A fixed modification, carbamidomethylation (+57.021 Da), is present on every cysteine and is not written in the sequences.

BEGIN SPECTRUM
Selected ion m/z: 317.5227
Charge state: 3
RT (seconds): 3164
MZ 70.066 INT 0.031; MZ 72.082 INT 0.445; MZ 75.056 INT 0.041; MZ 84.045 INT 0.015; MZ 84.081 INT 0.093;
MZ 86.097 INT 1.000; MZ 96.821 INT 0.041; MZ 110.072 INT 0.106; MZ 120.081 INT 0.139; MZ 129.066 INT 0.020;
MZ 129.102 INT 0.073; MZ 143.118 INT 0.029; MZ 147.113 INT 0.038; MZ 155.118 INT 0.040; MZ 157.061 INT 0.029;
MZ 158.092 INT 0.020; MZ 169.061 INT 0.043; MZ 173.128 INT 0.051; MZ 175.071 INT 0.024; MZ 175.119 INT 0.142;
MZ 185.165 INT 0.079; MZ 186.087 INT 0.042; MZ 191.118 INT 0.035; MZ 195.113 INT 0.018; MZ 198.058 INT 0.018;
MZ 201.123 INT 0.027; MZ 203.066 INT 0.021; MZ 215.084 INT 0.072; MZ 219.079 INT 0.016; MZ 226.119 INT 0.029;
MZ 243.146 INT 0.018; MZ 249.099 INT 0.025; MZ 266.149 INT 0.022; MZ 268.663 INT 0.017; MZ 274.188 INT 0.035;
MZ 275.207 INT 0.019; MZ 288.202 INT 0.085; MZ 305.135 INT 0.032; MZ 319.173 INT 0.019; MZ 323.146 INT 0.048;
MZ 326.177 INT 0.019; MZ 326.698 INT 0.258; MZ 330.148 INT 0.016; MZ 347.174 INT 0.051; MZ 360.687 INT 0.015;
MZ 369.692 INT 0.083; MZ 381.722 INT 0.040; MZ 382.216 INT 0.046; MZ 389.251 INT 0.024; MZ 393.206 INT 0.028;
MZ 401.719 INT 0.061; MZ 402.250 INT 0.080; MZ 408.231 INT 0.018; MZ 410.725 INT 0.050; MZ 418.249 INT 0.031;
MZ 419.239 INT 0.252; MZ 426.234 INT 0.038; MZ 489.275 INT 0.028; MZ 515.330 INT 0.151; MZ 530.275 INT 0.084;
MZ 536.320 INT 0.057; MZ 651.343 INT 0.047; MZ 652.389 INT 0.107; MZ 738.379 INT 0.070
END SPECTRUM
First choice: LGQHLQVR (confidence 0.99)
PTMs: none; Formula: C41H71N15O11; Mass error: +0.5 ppm; Observed mass: 949.546 Da; Order taken from the database: G2-Q3
Peak identities: Imm-V at 72.082 | Imm-Q-17 at 84.045 | Imm-L/I at 86.097 | Imm-H at 110.072 | a2 at 143.118 | y1-17 at 158.092 | y1 at 175.119 | GQ internal at 186.087 | y2 at 274.188 | GQH internal at 323.146 | y5^2 at 326.698 | y6-17^2 at 382.216 | y3 at 402.250 | y7-17^2 at 410.725 | y7^2 at 419.239 | y4 at 515.330 | y5 at 652.389

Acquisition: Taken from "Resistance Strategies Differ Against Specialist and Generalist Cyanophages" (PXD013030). Experimental condition: organism: Synechococcus; treatment: uninfected. The digestion used trypsin. Fragmentation by HCD; spectra measured on Q Exactive.